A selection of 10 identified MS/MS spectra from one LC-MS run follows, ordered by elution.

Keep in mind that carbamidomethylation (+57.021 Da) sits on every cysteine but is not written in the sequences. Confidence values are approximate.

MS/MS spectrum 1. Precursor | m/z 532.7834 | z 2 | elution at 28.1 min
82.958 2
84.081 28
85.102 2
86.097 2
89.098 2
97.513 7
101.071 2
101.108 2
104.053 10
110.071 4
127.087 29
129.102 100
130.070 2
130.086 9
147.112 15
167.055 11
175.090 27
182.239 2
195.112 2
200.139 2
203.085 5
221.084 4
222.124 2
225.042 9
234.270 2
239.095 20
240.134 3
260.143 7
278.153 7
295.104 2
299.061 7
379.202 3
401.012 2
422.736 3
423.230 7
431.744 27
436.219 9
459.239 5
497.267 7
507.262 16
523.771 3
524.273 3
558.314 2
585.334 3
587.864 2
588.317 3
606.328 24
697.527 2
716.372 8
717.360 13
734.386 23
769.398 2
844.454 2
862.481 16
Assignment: AMKQVAGTMK
Chance of being right: 99%
Assigned peaks: imm. K-17 84.081 | imm. Q 101.071 | imm. K 101.108 | imm. M 104.053 | y(1)-18 129.102 | y(1)-17 130.086 | y(1) 147.112 | a(2) 175.090 | b(2) 203.085 | y(2)-18 260.143 | y(2) 278.153 | y(3) 379.202 | y(8)-18^2+ 422.736 | y(8)-17^2+ 423.230 | y(8)^2+ 431.744 | y(4) 436.219 | b(4) 459.239 | y(9)^2+ 497.267 | y(5) 507.262 | parent-18^2+ 523.771 | parent-17^2+ 524.273 | b(5) 558.314 | y(6)-18 588.317 | y(6) 606.328 | y(7)-18 716.372 | y(7)-17 717.360 | y(7) 734.386 | b(8)-18 769.398 | y(8) 862.481

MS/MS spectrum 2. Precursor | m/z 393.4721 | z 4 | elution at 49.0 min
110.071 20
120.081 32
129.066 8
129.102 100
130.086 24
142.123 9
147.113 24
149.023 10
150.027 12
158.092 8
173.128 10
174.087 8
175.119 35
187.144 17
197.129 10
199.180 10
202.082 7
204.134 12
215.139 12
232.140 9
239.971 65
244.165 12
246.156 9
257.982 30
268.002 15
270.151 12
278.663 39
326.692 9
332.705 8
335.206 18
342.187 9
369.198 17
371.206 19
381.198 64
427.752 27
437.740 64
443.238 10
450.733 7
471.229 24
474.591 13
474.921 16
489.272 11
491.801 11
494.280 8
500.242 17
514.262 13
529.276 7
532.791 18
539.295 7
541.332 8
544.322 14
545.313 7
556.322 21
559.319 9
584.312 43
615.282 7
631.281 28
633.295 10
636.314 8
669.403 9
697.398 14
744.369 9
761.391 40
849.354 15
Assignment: GQRELIIGDRQTGK
Chance of being right: 99%
Assigned peaks: y(1)-18 129.102 | y(1)-17 130.086 | y(1) 147.113 | a(2) 158.092 | y(2) 204.134 | b(3) 342.187 | y(7)^2+ 381.198 | y(8)^2+ 437.740 | a(4) 443.238 | b(4) 471.229 | y(9)^2+ 494.280 | a(5) 556.322 | b(5) 584.312 | a(6) 669.403 | b(6) 697.398 | y(7)-17 744.369 | y(7) 761.391

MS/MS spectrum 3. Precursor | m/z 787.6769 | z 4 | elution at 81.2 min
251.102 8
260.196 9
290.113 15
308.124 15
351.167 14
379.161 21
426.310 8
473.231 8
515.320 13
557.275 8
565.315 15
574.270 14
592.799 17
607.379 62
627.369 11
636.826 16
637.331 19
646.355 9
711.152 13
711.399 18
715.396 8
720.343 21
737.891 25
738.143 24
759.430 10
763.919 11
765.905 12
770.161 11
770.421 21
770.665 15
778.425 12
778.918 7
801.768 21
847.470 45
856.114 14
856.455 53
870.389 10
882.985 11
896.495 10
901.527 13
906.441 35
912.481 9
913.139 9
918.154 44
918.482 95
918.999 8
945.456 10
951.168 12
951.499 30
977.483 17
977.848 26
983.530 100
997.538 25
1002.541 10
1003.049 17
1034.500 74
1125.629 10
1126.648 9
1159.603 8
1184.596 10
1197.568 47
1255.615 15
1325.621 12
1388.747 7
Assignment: AKPVWYAGRDPAAAPATGNKKTHLTELQR
Chance of being right: 99%
Assigned peaks: y(15)^3+ 565.315 | y(10)^2+ 627.369 | y(5) 646.355 | y(27)^4+ 737.891 | y(27)^4+ isotope 738.143 | y(6) 759.430 | y(23)^3+ 801.768 | y(15)^2+ 847.470 | y(24)^3+ 856.114 | y(16)^2+ 882.985 | y(7) 896.495 | y(25)^3+ 918.154 | y(25)^3+ isotope 918.482 | y(26)^3+ 951.168 | y(26)^3+ isotope 951.499 | y(27)^3+ 983.530 | y(8) 997.538 | y(19)^2+ 1002.541 | y(19)^2+ isotope 1003.049 | y(9) 1125.629
Probably mixed in: YSGAYGASVSDEELK (2+, m/z 788.36): b(2) 251.102 | y(2) 260.196 | b(3) 308.124 | b(4) 379.161 | y(6) 720.343 | y(8) 906.441 | y(9) 977.483 | y(10) 1034.500 | y(11) 1197.568 | y(13) 1325.621

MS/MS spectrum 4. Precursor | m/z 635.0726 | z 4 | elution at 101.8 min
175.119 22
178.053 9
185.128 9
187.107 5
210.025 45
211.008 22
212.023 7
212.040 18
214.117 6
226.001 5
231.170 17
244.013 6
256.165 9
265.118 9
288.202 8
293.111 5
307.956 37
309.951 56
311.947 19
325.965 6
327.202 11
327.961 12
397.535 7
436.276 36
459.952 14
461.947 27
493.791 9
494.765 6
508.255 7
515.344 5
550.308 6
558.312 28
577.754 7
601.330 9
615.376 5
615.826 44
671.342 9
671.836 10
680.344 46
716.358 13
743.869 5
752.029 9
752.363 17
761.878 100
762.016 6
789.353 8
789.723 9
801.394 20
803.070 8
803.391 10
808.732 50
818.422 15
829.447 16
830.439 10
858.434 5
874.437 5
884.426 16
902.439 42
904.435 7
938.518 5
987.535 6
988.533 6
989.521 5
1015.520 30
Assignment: LGLMRDDTIYEDEDVKEAIRR
Chance of being right: 99%
Assigned peaks: y(1) 175.119 | internal AI 185.128 | internal YE-28 265.118 | internal YE 293.111 | y(7)^2+ 436.276 | y(8)^2+ 493.791 | y(12)^3+ 508.255 | y(4) 515.344 | y(9)^2+ 558.312 | y(10)^2+ 615.826 | y(11)-18^2+ 671.342 | y(11)-17^2+ 671.836 | y(11)^2+ 680.344 | y(18)^3+ 752.029 | y(18)^3+ isotope 752.363 | y(12)^2+ 761.878 | y(19)^3+ 789.723 | b(7) 801.394 | y(20)^3+ 808.732 | y(13)^2+ 818.422 | b(8)-18 884.426 | b(8) 902.439 | a(9) 987.535 | a(9) isotope 988.533 | b(9) 1015.520

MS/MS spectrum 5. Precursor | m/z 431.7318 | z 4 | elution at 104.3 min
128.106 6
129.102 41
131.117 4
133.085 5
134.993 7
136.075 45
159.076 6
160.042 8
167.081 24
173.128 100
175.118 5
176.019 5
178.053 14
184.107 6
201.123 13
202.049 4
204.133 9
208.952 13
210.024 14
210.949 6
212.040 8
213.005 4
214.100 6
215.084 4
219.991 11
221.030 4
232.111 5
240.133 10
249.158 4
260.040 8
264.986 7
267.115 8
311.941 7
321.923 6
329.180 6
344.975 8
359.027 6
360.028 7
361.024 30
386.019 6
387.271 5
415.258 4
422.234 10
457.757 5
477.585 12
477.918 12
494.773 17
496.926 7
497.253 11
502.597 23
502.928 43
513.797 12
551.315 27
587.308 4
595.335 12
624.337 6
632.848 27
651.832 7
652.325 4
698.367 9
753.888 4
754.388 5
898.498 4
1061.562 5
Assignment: SLQMYLERLKEEKG
Chance of being right: 90%
Assigned peaks: imm. Y 136.075 | a(2) 173.128 | b(2) 201.123 | y(2) 204.133 | b(3) 329.180 | y(10)^3+ 422.234 | y(8)^2+ 494.773 | y(9)^2+ 551.315 | y(10)-17^2+ 624.337 | y(10)^2+ 632.848 | y(11)^2+ 698.367 | y(12)-17^2+ 753.888 | y(12)-17^2+ isotope 754.388

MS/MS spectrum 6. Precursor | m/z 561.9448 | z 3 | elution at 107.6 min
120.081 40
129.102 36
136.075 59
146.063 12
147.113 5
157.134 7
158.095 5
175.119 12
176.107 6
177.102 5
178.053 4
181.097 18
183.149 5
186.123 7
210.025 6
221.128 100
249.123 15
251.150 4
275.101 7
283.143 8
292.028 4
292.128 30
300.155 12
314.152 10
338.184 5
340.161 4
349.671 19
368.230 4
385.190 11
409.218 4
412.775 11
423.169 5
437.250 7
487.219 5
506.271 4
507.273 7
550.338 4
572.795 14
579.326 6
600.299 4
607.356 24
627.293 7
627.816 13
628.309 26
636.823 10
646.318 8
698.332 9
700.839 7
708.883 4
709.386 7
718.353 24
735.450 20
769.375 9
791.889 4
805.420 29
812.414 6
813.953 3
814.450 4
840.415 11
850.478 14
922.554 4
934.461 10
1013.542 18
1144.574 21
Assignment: TFYQMYDKGLVYR
Chance of being right: 99%
Assigned peaks: imm. F 120.081 | imm. Y 136.075 | y(1)-17 158.095 | y(1) 175.119 | internal KG 186.123 | a(2) 221.128 | b(2) 249.123 | internal YQ 292.128 | y(2) 338.184 | y(6)^2+ 368.230 | internal YQM 423.169 | y(3) 437.250 | y(8)^2+ 507.273 | y(4) 550.338 | y(9)^2+ 572.795 | y(5) 607.356 | y(10)-18^2+ 627.816 | y(10)-17^2+ 628.309 | y(10)^2+ 636.823 | y(11)^2+ 718.353 | y(6) 735.450 | y(12)^2+ 791.889 | y(7) 850.478 | y(8) 1013.542 | y(9) 1144.574
Probably mixed in: RHEGFAAALGDGKEPEGIFSR (4+, m/z 561.79): y(3) 409.218 | y(5) 579.326 | b(6) 698.332 | b(7) 769.375 | y(7) 805.420 | b(8) 840.415 | y(8) 934.461

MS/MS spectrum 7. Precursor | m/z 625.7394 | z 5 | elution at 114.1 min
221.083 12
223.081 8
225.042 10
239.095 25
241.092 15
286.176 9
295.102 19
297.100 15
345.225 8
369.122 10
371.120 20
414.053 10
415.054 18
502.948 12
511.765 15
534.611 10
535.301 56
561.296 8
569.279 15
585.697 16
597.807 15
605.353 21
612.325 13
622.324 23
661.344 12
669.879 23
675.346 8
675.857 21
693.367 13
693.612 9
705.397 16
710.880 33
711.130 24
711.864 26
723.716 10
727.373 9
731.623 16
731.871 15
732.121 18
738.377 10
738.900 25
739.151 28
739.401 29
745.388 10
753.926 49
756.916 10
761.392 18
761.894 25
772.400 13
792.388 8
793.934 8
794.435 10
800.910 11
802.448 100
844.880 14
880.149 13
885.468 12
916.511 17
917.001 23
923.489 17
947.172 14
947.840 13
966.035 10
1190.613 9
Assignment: TALAMGADRGIHVEVPPAEAERLGPLQVAR
Chance of being right: 90%
Assigned peaks: b(3) 286.176 | y(3) 345.225 | y(14)^3+ 502.948 | y(15)^3+ 535.301 | b(12)^2+ 597.807 | y(11)^2+ 605.353 | parent-17^5+ 622.324 | y(12)^2+ 669.879 | y(13)^2+ 705.397 | b(14)^2+ 711.864 | y(14)^2+ 753.926 | b(15)^2+ 761.392 | b(15)^2+ isotope 761.894 | y(15)-17^2+ 793.934 | y(15)-17^2+ isotope 794.435 | b(16)-18^2+ 800.910 | y(15)^2+ 802.448 | b(18)-17^2+ 885.468 | y(17)^2+ 916.511 | y(26)^3+ 923.489 | y(27)^3+ 947.172 | y(18)^2+ 966.035

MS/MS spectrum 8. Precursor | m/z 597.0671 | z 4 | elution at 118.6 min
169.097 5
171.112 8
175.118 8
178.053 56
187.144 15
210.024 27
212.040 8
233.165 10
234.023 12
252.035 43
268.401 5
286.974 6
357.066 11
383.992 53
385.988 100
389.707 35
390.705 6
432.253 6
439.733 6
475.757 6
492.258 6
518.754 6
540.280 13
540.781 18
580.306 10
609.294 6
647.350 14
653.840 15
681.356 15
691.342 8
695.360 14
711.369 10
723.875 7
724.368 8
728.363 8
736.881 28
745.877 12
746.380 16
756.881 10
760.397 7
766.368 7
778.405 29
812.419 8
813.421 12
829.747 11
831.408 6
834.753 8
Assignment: TIDDRIVHELNTTVPTASFAGK
Chance of being right: 90%
Assigned peaks: a(2) 187.144 | y(8)^2+ 389.707 | b(8)^2+ 475.757 | b(9)^2+ 540.280 | y(6) 580.306 | b(11)^2+ 653.840 | y(7) 681.356 | b(12)-18^2+ 695.360 | y(20)^3+ 724.368 | b(13)-18^2+ 745.877 | b(13)-17^2+ 746.380 | y(8)-18 760.397 | y(8) 778.405

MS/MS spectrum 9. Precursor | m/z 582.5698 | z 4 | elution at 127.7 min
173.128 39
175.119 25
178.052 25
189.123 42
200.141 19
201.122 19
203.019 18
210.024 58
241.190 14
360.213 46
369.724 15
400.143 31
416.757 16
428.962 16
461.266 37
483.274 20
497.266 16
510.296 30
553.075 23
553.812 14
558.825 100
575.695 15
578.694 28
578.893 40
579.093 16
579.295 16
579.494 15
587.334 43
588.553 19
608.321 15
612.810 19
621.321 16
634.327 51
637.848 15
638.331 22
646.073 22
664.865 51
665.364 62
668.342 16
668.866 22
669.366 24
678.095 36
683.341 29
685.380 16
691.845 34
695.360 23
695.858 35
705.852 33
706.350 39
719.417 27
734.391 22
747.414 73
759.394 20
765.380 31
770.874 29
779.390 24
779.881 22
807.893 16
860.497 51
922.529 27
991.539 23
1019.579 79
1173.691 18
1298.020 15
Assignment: SLYRNILMYGPPGTGKTLFAK
Chance of being right: 90%
Assigned peaks: a(2) 173.128 | y(2)-18 200.141 | b(2) 201.122 | y(10)^2+ 510.296 | y(11)^2+ 558.825 | y(12)^2+ 587.334 | b(5) 634.327 | y(13)^2+ 668.866 | y(13)^2+ isotope 669.366 | a(6) 719.417 | y(14)^2+ 734.391 | b(6) 747.414 | b(7) 860.497 | y(9) 922.529 | b(8) 991.539 | y(10) 1019.579

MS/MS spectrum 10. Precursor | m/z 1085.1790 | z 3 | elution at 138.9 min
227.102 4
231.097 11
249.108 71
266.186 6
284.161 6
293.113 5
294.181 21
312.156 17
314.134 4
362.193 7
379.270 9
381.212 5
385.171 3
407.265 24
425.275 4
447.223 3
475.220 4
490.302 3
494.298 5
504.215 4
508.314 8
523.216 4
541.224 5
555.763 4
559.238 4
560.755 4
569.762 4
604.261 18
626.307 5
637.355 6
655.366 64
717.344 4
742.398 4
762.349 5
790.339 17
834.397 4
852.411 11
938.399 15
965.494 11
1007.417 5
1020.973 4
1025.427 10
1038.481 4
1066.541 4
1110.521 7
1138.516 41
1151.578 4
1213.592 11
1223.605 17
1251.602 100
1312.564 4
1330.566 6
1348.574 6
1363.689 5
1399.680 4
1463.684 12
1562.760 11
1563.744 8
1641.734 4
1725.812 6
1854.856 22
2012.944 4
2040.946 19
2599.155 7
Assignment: TWRSEYDSLLPDVYEWPESASSPPVITE
Chance of being right: 90%
Assigned peaks: internal PE 227.102 | y(2)-18 231.097 | y(2) 249.108 | internal EY 293.113 | internal PPV 294.181 | internal PDV 312.156 | internal PES 314.134 | y(3) 362.193 | internal SPPV 381.212 | internal PESA 385.171 | internal PPVI 407.265 | internal PDVY 475.220 | b(8)-18^2+ 504.215 | internal PPVIT 508.314 | internal PESASS 559.238 | b(9)-18^2+ 560.755 | b(9)^2+ 569.762 | internal PDVYE 604.261 | b(10)^2+ 626.307 | y(6)-18 637.355 | y(6) 655.366 | y(7) 742.398 | internal PDVYEW 790.339 | b(7) 938.399 | b(8)-18 1007.417 | b(16)^2+ 1020.973 | b(8) 1025.427 | a(9) 1110.521 | b(9) 1138.516 | y(12) 1213.592 | a(10) 1223.605 | b(10) 1251.602 | y(13) 1399.680 | b(12) 1463.684 | b(13) 1562.760 | b(14) 1725.812 | b(15) 1854.856 | a(16) 2012.944 | b(16) 2040.946 | b(22) 2599.155

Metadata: The study covers Homo sapiens and Mus musculus. The peptides result from digestion with trypsin. Instrument for these spectra: Q Exactive.